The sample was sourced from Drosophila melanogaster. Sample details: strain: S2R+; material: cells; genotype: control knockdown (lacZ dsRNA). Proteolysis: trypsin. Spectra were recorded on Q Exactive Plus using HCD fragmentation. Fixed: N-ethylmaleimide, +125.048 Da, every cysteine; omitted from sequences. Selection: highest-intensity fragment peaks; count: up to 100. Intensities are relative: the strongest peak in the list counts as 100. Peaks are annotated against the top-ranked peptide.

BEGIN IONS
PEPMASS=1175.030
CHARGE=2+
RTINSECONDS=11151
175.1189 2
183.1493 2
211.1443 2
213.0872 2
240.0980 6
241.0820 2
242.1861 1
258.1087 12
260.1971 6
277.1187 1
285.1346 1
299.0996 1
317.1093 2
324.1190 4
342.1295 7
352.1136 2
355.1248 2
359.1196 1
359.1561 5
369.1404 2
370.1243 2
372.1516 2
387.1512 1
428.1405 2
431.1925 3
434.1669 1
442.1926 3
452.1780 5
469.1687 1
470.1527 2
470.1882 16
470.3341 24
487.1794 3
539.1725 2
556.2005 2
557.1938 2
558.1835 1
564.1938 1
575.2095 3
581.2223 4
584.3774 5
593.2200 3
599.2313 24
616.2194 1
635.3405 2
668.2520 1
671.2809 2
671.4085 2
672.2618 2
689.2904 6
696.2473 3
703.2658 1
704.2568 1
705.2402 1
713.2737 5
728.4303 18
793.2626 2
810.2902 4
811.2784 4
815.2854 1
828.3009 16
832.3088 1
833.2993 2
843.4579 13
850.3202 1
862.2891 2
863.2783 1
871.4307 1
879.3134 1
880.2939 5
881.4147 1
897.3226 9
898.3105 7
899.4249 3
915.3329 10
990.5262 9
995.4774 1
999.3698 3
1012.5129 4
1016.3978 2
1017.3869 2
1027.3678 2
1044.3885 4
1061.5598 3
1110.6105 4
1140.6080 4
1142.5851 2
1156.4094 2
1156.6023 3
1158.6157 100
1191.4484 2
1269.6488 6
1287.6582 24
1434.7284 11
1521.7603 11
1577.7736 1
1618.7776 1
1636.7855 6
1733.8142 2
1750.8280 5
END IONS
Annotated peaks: internal PI-CO 183.1493, internal PI 211.1443, b2 213.0872, internal EQ-H2O 240.0980, y2-H2O 242.1861, internal EQ 258.1087, y2 260.1971, internal FE 277.1187, internal NDS-H2O 299.0996, internal NDS 317.1093, b3-H2O 324.1190, b3 342.1295, internal END 359.1196, internal TEQ 359.1561, internal EQE-H2O 369.1404, internal QEN 372.1516, internal EQE 387.1512, internal PAFD 431.1925, a4 442.1926, b4-H2O 452.1780, b4 470.1882, y4 470.3341, internal QEND 487.1794, b5-H2O 581.2223, y5 584.3774, b5 599.2313, y6 671.4085, b6-NH3 696.2473, b6 713.2737, y7 728.4303, b7-H2O 810.2902, b7-NH3 811.2784, b7 828.3009, y8 843.4579, b8-H2O 897.3226, b8-NH3 898.3105, b8 915.3329, y9 990.5262, b9-H2O 1044.3885, y10 1061.5598, y11-H2O 1140.6080, y11 1158.6157, b10 1191.4484, y12-H2O 1269.6488, y12 1287.6582, y13 1434.7284, y14 1521.7603, y15-H2O 1618.7776, y15 1636.7855, y16-NH3 1733.8142, y16 1750.8280
Proposed peptide: [Gln->pyro-Glu]-QTEQENDSFEPAFDGSNPILK
Match confidence: confident
Molecular formula: C102H149N25O39
Monoisotopic mass: 2348.0445 Da
Matched intensity: 81%
Protein match: Fiery mountain, isoform D (fmt, M9PEH8)
Position in protein: 238-258
Order not fixed by the main ion series: Q1-T2, P18-I19, L20-K21